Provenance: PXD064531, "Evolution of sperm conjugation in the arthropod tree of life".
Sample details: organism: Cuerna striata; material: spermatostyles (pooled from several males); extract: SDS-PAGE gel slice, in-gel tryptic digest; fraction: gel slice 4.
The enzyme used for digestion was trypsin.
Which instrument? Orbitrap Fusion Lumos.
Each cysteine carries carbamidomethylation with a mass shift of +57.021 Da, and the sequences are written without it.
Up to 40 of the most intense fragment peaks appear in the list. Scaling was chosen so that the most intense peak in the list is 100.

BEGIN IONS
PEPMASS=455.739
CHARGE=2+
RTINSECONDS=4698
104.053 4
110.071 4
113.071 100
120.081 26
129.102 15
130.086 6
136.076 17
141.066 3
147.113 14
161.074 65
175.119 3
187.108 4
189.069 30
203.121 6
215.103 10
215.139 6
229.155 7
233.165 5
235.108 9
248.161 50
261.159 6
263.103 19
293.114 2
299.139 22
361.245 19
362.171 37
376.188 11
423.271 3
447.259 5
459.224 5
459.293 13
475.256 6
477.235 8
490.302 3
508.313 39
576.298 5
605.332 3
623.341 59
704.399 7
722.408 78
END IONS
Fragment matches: y1 = 147.113, y2 = 248.161, y3 = 361.245, y4 = 508.313, y5 = 623.341, y6 = 722.408, b2 = 189.069, y1-H2O = 129.102, y1-NH3 = 130.086, y4-H2O = 490.302, y5-H2O = 605.332, y6-H2O = 704.399, a2 = 161.074, int VD-CO = 187.108, int VD = 215.103, int LT = 215.139, int FL-CO = 233.165, int DF-CO = 235.108, int FL = 261.159, int DF = 263.103, int VDF = 362.171, int DFL = 376.188, int VDFL = 475.256, int DFLT = 477.235, Imm-M = 104.053, Imm-F = 120.081
Shortlist:
  GMVDFLTK 99%
Mods: none | Elemental formula: C41H67N9O12S | Calculated monoisotopic mass: 909.4630 Da | Backbone bonds with an ion: 6 of 7 | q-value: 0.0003 | Protein match: GST C-terminal domain-containing protein (g.28382, A0A1B6G3T1) | Position in protein: 126-133 | Neutral mass: 909.463 Da | Order taken from the database: G1-M2